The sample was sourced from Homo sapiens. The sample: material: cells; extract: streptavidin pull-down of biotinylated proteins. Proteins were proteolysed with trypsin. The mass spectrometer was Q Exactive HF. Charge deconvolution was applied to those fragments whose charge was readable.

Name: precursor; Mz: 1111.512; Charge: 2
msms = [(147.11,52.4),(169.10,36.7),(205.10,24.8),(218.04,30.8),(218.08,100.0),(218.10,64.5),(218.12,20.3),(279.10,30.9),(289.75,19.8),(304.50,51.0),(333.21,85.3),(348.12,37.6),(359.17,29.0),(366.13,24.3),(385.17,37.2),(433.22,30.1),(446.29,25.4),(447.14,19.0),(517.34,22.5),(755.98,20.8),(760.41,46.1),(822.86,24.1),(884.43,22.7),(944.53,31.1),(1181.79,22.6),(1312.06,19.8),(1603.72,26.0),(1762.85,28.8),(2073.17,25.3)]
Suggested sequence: AGGAGFGTDGDDQEAINEAISVK (highly likely, 90%)
Mods: none | Elemental formula: C92H144N26O38 | Share of listed intensity explained: 29% | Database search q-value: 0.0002
Fragment annotation:
- 147.11: y1
- 333.21: y3
- 446.29: y4
- 517.34: y5
- 760.41: y7
- 944.53: y9
- 1603.72: y15